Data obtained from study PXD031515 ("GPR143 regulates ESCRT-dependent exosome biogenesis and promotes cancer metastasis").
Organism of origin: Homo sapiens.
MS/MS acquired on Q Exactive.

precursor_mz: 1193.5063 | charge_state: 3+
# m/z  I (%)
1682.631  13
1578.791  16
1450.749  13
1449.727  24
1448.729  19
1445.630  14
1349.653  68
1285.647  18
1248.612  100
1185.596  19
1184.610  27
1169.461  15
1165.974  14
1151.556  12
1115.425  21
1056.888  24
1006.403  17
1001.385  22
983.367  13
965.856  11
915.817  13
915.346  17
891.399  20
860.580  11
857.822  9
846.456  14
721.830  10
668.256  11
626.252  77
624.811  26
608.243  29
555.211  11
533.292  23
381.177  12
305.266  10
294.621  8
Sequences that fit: not identified
Measured neutral mass: 3577.497 Da